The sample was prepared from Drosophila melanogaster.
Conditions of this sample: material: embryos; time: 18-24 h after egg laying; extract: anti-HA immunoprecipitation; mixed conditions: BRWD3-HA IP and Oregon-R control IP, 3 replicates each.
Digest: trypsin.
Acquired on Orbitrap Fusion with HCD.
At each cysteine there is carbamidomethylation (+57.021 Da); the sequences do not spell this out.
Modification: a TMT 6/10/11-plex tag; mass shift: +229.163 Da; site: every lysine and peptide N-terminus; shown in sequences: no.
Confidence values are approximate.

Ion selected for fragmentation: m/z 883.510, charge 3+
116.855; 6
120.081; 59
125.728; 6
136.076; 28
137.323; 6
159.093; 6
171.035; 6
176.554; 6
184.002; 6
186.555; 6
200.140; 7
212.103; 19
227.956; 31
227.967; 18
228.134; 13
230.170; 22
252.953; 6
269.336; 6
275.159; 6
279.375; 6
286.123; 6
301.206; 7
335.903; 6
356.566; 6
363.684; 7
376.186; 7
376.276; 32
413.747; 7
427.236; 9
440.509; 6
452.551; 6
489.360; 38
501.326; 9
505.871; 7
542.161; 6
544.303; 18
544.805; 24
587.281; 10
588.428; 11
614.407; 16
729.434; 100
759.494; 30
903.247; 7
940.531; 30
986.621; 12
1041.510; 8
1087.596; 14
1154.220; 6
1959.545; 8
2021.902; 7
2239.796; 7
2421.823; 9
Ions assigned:
120.08  imm. F
136.08  imm. Y
200.14  internal-IN-CO
212.10  internal-PN
228.13  internal-IN
230.17  cleaved tag
301.21  b1
376.19  internal-FLD
376.28  y1
489.36  y2
501.33  b3
587.28  internal-PNFLD
588.43  y3
614.41  b4
729.43  b5
759.49  y5
940.53  b7
986.62  y7
1087.60  b8
Best candidate: AVTLDPNFLDAYINLGNVLK
Assignment confidence: confident, 99%
From protein: UDP-N-acetylglucosamine--peptide N-acetylglucosaminyltransferase 110 kDa subunit (sxc, Q7KJA9)
Residues: 246-265
Precursor neutral mass: 2647.508 Da